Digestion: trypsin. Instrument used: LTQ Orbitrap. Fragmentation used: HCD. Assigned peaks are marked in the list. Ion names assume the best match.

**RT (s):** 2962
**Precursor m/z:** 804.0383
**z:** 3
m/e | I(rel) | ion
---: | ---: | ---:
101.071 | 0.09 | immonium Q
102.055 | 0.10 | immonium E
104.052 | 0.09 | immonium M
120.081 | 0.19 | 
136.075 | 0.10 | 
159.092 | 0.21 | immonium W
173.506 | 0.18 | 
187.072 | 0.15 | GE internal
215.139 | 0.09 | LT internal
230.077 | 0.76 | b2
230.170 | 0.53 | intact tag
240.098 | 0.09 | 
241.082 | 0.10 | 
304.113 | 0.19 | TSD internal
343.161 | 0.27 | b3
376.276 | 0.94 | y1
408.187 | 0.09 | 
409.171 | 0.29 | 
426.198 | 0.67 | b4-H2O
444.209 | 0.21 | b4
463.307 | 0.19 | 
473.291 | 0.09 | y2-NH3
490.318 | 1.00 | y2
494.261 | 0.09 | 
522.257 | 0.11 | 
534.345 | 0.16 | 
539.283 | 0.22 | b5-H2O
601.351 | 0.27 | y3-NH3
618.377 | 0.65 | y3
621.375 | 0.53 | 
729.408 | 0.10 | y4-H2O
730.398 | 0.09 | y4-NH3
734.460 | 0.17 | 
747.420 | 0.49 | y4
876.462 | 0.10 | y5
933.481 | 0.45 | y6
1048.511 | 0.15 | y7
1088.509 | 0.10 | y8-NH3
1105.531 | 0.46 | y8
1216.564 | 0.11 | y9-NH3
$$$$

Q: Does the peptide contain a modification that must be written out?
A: Yes, the peptide bears a TMT 6/10/11-plex tag on K19.

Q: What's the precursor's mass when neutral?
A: With 1.00728 as the proton mass, (m/z − 1.00728) × 3 = 2409.093 Da.

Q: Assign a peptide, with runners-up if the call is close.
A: DNLTLWTSDMQGDGEEQNK[TMT6plex] (high)

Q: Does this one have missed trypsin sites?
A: No missed cleavages.

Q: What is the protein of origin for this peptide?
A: 14-3-3 protein epsilon (YWHAE, P62258), residues 226 to 244.

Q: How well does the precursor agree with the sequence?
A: The m/z should be 804.0392 in theory, so the error is -1.1 ppm.